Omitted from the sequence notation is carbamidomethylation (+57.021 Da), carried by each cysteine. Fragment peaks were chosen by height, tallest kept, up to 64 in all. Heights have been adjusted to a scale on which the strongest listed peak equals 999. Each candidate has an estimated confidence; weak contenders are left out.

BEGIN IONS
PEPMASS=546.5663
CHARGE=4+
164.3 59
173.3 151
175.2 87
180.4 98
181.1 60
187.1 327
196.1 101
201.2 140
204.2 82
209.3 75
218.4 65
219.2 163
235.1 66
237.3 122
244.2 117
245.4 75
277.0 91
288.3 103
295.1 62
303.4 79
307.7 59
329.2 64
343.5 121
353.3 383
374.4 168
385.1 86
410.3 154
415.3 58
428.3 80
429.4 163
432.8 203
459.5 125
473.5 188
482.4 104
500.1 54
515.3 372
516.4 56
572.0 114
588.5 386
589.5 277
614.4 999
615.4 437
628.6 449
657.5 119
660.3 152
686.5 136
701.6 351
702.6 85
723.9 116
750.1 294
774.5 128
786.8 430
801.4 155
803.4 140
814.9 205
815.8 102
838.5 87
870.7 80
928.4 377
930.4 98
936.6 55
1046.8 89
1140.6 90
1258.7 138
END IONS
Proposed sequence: HVDYVADQIVTKLIDVVKK (almost certain, 99%)
Intensity explained: 46%
Protein: DNA topoisomerase 2-alpha (TOP2A, O42130)
Taxon: Gallus gallus
Precursor neutral mass: 2182.236 Da
Order not fixed by the main ion series: H1-Y4, D7-Q8, T11-L13, V17-K19
Interpreted peaks: 209.3 is a2 | 219.2 is b2-H2O | 237.3 is b2 or y4++ | 307.7 is b5++ | 343.5 is b6++ | 374.4 is y3 | 473.5 is y4 | 515.3 is b4 | 516.4 is b4 isotope | 572.0 is y10++ | 588.5 is y5 | 614.4 is b5 | 615.4 is b5 isotope | 628.6 is y11++ | 701.6 is y6 | 702.6 is y6 isotope | 750.1 is y13++ | 928.4 is b8 | 1140.6 is b10

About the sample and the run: organism=Gallus gallus. Enzyme used for proteolysis: trypsin. MS/MS acquired on LTQ Orbitrap Velos. Fragment tolerance: 0.5 m/z.